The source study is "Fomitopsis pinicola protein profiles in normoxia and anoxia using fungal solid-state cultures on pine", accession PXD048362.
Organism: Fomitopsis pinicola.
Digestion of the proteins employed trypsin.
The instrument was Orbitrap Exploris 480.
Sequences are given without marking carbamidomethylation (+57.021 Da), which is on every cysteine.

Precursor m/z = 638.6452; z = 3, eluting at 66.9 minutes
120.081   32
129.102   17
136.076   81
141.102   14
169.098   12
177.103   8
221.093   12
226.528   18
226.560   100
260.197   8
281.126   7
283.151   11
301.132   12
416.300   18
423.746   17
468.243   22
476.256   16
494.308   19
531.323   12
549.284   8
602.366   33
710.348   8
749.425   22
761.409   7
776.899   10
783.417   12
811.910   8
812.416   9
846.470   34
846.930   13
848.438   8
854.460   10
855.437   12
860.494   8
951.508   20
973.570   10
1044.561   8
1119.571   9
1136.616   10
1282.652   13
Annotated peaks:
129.102 → y1-H2O
136.076 → imm. Y
221.093 → b2
260.197 → y2
476.256 → y8²⁺
494.308 → y4
783.417 → y6
854.460 → y7
951.508 → y8
Candidate: YGPSLM(ox)PGGSPAAW(diox)PHIK
Posterior probability: 35%
Neutral mass: 1912.914 Da